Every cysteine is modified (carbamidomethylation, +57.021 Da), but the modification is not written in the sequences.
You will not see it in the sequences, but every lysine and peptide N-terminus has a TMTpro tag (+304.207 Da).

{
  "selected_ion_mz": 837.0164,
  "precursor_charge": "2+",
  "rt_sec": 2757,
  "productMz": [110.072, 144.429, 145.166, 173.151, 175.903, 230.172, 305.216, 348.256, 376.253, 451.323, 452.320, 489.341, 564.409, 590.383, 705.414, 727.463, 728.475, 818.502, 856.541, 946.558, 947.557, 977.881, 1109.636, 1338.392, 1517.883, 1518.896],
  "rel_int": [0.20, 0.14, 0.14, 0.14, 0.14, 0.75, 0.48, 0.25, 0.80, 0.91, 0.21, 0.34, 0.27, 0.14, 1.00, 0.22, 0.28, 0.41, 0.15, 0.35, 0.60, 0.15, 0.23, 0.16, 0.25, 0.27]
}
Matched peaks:
* 451.32 = y1 +K
* 564.41 = y2 +I
* 727.46 = y3 +Y
* 376.25 = b1 +A
* 489.34 = b2 +L
* 590.38 = b3 +T
* 705.41 = b4 +D
* 818.50 = b5 +L
* 946.56 = b6 +Q
* 1109.64 = b7 +Y
* 348.26 = a1
* 305.22 = whole tag
Peptide: ALTDLQYIK, probability 99%
Mods: only the fixed ones
Elemental formula: C65[13C]14H131N13[15N]4O21
Monoisotopic mass: 1672.0057 Da
Precursor mass error: +7.5 ppm
Share of listed intensity explained: 60%
Cleavages seen: 8 of 8
Protein match: Metal transporter CNNM4 (Cnnm4, Q69ZF7)
Location: 698-706
Organism: Mus musculus
Measured neutral mass: 1672.018 Da
Residues whose order the peaks leave open: none

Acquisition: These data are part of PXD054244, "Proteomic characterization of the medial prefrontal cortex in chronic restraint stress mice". Species: Mus musculus. Cleaved with trypsin. Recorded on Orbitrap Fusion Lumos.